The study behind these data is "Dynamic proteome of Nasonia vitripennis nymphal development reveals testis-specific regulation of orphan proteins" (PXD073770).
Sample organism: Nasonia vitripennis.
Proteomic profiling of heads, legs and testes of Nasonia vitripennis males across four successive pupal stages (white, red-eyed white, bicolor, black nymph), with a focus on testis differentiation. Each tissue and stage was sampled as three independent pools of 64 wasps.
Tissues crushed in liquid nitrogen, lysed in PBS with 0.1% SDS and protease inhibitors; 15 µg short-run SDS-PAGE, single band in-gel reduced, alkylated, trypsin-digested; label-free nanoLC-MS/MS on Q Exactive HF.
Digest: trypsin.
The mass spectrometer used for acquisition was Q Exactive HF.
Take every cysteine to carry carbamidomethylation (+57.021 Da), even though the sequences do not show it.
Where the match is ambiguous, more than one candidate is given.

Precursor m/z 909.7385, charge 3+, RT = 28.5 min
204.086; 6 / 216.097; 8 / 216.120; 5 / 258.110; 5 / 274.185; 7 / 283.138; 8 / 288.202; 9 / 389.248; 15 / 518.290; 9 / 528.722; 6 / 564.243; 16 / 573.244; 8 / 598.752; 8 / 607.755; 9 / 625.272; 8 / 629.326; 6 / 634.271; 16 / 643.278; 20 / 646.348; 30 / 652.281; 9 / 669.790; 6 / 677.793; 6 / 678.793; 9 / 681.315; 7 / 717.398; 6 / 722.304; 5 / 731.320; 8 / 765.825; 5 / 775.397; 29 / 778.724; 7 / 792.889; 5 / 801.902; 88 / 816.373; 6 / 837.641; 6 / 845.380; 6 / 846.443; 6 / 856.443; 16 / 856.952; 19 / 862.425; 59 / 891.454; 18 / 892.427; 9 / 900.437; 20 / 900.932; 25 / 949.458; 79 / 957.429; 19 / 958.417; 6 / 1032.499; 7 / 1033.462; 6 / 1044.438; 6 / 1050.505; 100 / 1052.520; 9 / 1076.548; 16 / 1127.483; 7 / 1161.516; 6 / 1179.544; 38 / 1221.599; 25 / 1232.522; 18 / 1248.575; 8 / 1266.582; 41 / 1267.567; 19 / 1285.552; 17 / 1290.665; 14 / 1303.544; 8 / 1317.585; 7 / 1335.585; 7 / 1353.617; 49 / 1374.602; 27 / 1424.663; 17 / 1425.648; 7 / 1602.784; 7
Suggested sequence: ASPSTSSHMASTSAASSETSSEQETLR [near certain]
Modified residues: none; Bond coverage: 15 of 26; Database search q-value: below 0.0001; Measured neutral mass: 2726.194 Da; Order not fixed by the main ion series: A1-S11, L26-R27
Matched peaks:
258.110: internal EQ
288.202: y2
389.248: y3
518.290: y4
564.243: b12-H2O++
573.244: b12++
607.755: b13-H2O++
625.272: y11-NH3++
629.326: y5-NH3
643.278: b14-H2O++
646.348: y5
652.281: b14++
678.793: b15-H2O++
722.304: b16-H2O++
731.320: b16++
765.825: b17-H2O++
775.397: y6
862.425: y7
949.458: y8
1032.499: y9-H2O
1033.462: y9-NH3
1044.438: b11
1050.505: y9
1127.483: b12-H2O
1161.516: y10-H2O
1179.544: y10
1232.522: b13
1248.575: y11-H2O
1266.582: y11
1285.552: b14-H2O
1303.544: b14
1335.585: y12-H2O
1353.617: y12
1374.602: b15
1424.663: y13